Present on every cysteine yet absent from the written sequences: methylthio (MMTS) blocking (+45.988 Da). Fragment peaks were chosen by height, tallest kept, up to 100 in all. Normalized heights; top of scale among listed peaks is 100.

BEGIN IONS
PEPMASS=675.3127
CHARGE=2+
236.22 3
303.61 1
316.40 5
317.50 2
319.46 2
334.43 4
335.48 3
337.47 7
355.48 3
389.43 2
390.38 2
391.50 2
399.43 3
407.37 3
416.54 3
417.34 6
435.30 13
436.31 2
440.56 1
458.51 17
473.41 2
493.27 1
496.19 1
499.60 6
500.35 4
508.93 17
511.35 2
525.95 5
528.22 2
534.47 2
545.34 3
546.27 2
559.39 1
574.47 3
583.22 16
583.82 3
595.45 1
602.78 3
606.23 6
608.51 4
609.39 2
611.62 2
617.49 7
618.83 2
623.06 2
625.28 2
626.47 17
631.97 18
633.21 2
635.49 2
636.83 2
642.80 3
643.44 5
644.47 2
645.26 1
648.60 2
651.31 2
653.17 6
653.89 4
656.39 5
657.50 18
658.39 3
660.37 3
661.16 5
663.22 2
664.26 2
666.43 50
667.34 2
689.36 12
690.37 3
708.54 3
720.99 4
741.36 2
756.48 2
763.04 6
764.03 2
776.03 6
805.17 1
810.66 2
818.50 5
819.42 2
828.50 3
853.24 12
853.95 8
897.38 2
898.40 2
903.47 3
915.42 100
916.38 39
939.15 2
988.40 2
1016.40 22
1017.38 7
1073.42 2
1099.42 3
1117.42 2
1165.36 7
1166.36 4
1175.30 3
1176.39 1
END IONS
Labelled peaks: 545.34 [y4]; 689.36 [y6 +GS]; 818.50 [y7 +E]; 915.42 [y8 +P]; 458.51 [y8(2+)]; 1016.40 [y9 +T]; 508.93 [y9(2+)]; 1165.36 [y10 +C]; 583.22 [y10(2+)]; 631.97 [y11(2+) +P]; 435.30 [b4]; 661.16 [b6 +PE]; 1175.30 [b11]; 666.43 [parent-H2O(2+)]; 436.31 [b4+i]; 690.37 [y6+i]; 819.42 [y7+i]; 916.38 [y8+i]; 1017.38 [y9+i]; 1166.36 [y10+i]; 1176.39 [b11+i]
Top candidate: SPCTPEGSELKR
Confidence: confident
Calculated mass: 1348.6115 Da; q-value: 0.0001; Order not shown by the fragments: G7-S8, E9-K11

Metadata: Organism(s): Bemisia tabaci. Experimental condition: material: whole adult insects; medium: cotton seedlings. The proteins underwent trypsin digestion. Spectrometer: LTQ Orbitrap Velos. The fragment scans are low resolution (about ±0.5 m/z).